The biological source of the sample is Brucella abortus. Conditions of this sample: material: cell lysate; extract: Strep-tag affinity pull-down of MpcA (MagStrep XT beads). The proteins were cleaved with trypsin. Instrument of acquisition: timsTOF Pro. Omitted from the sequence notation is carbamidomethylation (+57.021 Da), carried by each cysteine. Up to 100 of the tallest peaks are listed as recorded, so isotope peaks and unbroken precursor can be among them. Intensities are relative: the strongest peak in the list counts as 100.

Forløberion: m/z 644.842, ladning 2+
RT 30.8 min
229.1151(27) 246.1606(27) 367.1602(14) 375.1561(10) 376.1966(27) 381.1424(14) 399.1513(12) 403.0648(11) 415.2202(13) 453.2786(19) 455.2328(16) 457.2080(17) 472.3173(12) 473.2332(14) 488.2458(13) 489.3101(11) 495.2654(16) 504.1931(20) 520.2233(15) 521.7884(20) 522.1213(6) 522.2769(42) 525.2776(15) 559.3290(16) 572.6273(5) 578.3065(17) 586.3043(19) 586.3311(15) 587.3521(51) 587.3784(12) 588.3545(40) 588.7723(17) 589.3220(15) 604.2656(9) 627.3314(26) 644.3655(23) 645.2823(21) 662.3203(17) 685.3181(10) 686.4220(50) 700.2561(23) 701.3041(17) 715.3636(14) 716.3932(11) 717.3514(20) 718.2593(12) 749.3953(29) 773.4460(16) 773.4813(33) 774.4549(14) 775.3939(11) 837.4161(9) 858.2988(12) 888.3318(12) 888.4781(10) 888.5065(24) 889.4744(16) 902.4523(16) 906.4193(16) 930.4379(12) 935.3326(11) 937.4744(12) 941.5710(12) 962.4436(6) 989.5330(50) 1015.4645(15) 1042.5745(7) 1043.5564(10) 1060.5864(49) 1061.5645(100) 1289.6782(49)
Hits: {"VEATDSVDLIAR": "99%"}
Modified residues: none
Molecular formula: C54H93N15O21
Calculated mass: 1287.6670 Da
Matched intensity: 31%
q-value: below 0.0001
Taxon: Brucella abortus
Precursor neutral mass: 1287.669 Da
Residues whose order the peaks leave open: V1-E2, A11-R12
Labelled peaks: 229.1151: b2 | 246.1606: y2 | 415.2202: SVDL internal | 472.3173: y4 | 495.2654: y9++ | 521.7884: y10-H2O++ | 522.2769: y10-NH3++ | 586.3043: y11-H2O++ | 587.3521: y5 | 588.3545: y5 isotope | 686.4220: y6 | 773.4460: y7 | 774.4549: y7 isotope | 888.4781: y8 | 930.4379: b9 | 989.5330: y9 | 1043.5564: y10-NH3